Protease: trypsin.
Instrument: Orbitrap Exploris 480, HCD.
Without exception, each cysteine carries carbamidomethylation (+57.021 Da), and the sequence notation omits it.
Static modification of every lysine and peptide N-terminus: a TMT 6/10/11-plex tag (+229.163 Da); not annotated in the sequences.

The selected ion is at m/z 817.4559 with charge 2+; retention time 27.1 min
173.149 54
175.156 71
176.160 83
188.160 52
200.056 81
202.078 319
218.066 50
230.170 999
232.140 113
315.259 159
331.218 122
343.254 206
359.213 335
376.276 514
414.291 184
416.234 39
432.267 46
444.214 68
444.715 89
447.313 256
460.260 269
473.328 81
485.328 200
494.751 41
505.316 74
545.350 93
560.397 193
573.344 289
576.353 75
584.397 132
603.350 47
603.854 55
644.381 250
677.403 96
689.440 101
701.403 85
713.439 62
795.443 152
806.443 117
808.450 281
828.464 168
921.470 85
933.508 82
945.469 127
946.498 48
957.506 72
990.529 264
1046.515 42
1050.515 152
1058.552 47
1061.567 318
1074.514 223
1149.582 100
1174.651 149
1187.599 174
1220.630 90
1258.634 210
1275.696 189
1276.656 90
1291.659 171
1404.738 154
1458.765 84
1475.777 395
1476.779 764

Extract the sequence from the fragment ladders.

For precursor m/z 817.4559 and charge 2+: neutral mass 1632.897 Da.

y ladder, read from the C-terminal end, beginning with water plus a proton (19.018):
y1 376.276: +357.258 = K(+229.16)
y2 447.313: +71.037 = A
y3 560.397: +113.084 = L/I
y4 689.440: +129.043 = E
y6 933.508: +244.068 = tentatively D + E, order unknown
y7 990.529: +57.021 = G
y8 1061.567: +71.038 = A
y9 1174.651: +113.084 = L/I
y10 1275.696: +101.045 = T
Last y ion to whole peptide (MH+): 358.21 = E with the terminal +229.16

From the N-terminus, the b series, with one proton (1.007) as its origin:
b1 359.213: +358.206 = E with the terminal +229.16
b2 460.260: +101.047 = T
b3 573.344: +113.084 = L/I
b4 644.381: +71.037 = A
b5 701.403: +57.022 = G
b7 945.469: +244.066 = tentatively D + E, order unknown
b8 1074.514: +129.045 = E
b9 1187.599: +113.085 = L/I
b10 1258.634: +71.035 = A
Between the last b ion and the whole peptide (MH+ - H2O): 357.26 = K(+229.16)

Together the steps give ETLAG[gap 244.066]ELAK, with each open stretch written as its mass. Read L as L or I.

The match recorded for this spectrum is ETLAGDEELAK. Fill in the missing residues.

244.066 Da is DE, whose residues add up to 244.070.
Total: 1632.898 Da calculated, 1632.897 Da from the precursor.

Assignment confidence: confident, 99%
Ions assigned:
cleaved tag	230.170
a1	331.218
b1	359.213
y1	376.276
a2	432.267
y2	447.313
b2	460.260
a3	545.350
y3	560.397
b3	573.344
b4	644.381
y4	689.440
b5	701.403
parent-H2O^2+	808.450
y6	933.508
b7	945.469
y7	990.529
a8	1046.515
y8	1061.567
b8	1074.514
y9	1174.651
b9	1187.599
b10	1258.634
y10	1275.696